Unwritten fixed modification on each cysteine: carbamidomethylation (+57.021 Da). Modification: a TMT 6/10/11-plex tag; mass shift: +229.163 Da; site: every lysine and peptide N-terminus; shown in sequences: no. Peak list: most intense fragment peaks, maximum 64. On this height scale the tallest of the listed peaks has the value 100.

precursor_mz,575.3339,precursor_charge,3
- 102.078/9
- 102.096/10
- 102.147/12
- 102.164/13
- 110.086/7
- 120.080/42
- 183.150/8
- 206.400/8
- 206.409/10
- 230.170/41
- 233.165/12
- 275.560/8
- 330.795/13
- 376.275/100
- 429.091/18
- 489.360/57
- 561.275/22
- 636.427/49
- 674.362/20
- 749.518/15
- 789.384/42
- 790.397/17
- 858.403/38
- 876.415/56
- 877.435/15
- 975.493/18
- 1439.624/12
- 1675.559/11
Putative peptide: EDSLDSVLFLK - near certain
Molecular formula: C73[13C]8H132N14[15N]2O24; Share of listed intensity explained: 73%; Backbone bonds with an ion: 8 of 10; Stretches of unproven order: E1-S3
Fragment ions:
376.275: y(1)
489.360: y(2)
636.427: y(3)
749.518: y(4)
561.275: b(3)
674.362: b(4)
789.384: b(5)
876.415: b(6)
975.493: b(7)
858.403: b(6)-18
120.080: imm(F)
230.170: tag ion

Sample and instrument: The sample was taken from Rattus norvegicus. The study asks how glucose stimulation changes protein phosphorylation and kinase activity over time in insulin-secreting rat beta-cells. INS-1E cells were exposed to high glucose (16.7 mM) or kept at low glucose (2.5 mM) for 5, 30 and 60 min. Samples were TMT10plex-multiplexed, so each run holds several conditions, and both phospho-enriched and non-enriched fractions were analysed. The protein sample was treated with trypsin for digestion. Measurements were performed with LTQ Orbitrap Elite as the instrument.